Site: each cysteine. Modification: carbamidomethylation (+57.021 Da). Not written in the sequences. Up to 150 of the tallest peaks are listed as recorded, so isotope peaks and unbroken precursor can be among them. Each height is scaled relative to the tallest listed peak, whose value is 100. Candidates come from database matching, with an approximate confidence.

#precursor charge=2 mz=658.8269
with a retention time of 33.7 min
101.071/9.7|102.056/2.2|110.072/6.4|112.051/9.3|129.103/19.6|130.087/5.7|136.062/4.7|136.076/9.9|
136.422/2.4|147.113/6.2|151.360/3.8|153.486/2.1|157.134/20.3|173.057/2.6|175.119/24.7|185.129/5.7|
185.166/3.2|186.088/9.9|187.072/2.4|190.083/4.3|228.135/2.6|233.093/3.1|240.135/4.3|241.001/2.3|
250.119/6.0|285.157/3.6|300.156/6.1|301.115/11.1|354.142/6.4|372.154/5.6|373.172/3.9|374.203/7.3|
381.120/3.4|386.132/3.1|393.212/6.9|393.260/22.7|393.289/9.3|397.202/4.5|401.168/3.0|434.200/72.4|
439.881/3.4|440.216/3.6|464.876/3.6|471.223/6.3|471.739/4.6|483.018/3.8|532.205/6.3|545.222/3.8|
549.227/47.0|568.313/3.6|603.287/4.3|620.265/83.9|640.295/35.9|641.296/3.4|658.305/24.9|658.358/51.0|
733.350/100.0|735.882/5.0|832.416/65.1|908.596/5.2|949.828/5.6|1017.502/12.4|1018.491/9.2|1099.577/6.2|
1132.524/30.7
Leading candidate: LADGQVLADGSDR
Certainty: 99%
Alternatives: nothing close
PTMs: none
Theoretical neutral mass: 1315.6368 Da
Matched intensity: 60%
Observed mass: 1315.639 Da
Residues the ladder does not order: L1-A2, G4-Q5, G10-D12
Ion assignments: 175.12 = y1 | 434.20 = y4 | 549.23 = y5 | 620.27 = y6 | 733.35 = y7 | 832.42 = y8 | 1017.50 = y10 | 1132.52 = y11 | 185.13 = b2 | 300.16 = b3 | 532.21 = y5-17 | 471.74 = y9-18^2+ | 157.13 = a2 | 173.06 = int. DG | 186.09 = int. GQ | 187.07 = int. AD | 228.14 = int. QV | 285.16 = int. GQV | 301.12 = int. DGQ | 372.15 = int. ADGQ | 101.07 = imm. Q

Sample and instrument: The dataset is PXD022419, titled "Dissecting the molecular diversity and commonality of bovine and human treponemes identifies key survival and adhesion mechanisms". The sample: organism: Treponema phagedenis; material: cell pellet. Digestion enzyme: trypsin. Mass spectrometer used: Q Exactive.